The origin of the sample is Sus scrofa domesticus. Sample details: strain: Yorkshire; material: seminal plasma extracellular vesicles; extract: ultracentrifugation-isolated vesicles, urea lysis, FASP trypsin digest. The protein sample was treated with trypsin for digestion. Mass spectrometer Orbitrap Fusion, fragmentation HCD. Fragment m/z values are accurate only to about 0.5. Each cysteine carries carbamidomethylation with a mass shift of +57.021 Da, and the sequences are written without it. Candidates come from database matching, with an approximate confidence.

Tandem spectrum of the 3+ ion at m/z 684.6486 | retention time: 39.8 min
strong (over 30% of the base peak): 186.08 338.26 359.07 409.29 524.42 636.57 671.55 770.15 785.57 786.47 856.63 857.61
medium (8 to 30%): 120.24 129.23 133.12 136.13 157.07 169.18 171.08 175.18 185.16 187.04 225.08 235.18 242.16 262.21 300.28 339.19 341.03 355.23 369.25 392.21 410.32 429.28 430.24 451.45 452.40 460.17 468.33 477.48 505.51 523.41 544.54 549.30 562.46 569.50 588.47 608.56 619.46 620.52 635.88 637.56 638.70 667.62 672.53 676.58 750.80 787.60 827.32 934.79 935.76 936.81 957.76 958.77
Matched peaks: 175.18 (y1 +R), 262.21 (y2 +S), 409.29 (y3 +F), 524.42 (y4 +D), 671.55 (y5 +F), 785.57 (y6 +N), 856.63 (y7 +A), 957.76 (y8 +T), 186.08 (b2 +GQ), 523.41 (b5 +LSH), 636.57 (b6 +I), 935.76 (b9 +PSD), 468.33 (b9++), 505.51 (b5-H2O), 120.24 (imm(F)), 410.32 (y3 M+1), 637.56 (b6 M+1), 672.53 (y5 M+1), 786.47 (y6 M+1), 936.81 (b9 M+1), 958.77 (y8 M+1)
First choice: GQLSHIPSDCTANFDFSR
Conf.: secure
Not ruled out: n/a
PTMs: only the fixed ones
Chemical formula: C87H130N26O30S
Monoisotopic mass: 2050.9167 Da
Precursor mass error: +3.5 ppm
Explained intensity: 48%
Bond coverage: 12 of 17
Order not fixed by the main ion series: G1-Q2, L3-H5, P7-D9